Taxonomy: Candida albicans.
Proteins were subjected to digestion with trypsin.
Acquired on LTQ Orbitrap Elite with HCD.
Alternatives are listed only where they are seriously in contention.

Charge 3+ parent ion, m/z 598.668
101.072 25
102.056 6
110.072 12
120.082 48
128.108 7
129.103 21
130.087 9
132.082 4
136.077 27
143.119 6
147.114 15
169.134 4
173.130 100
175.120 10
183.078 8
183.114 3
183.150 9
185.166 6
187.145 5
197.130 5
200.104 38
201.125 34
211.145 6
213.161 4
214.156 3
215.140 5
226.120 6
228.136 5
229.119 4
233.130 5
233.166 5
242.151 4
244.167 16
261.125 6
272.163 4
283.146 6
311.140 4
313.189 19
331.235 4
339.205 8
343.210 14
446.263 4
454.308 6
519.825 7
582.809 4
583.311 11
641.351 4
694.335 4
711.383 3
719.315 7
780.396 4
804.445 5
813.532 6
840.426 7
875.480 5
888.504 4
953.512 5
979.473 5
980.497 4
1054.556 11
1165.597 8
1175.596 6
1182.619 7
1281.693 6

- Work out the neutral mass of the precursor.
  The value is 1792.982 Da, the product of (m/z − 1.00728) and 3.

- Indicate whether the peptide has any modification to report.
  None.

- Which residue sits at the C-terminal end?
  K, lysine.

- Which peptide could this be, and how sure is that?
  TVAQLVQTLEQHDALK - confident, 99%

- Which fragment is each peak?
  y1 +K at 147.114, y3 +AL at 331.235, y4 +D at 446.263, y6 +QH at 711.383, y7 +E at 840.426, y8 +L at 953.512, y9 +T at 1054.556, y10 +Q at 1182.619, y11 +V at 1281.693, y11(2+) at 641.351, b2 +TV at 201.125, b3 +A at 272.163, y1-H2O at 129.103, y1-NH3 at 130.087, y10-NH3 at 1165.597, y10-H2O(2+) at 582.809, b2-H2O at 183.114, a2 at 173.130, a3 at 244.167, int LV-CO at 185.166, int TL-CO at 187.145, int TL-H2O at 197.130, int AQ at 200.104, int LV at 213.161, int QL-CO at 214.156, int TL at 215.140, int VQ at 228.136, int QL at 242.151, int AQL at 313.189, Q immonium at 101.072, E immonium at 102.056, H immonium at 110.072

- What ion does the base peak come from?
  m/z 173.130 is a2: the first 2 residues (TV), charge 1+, minus CO.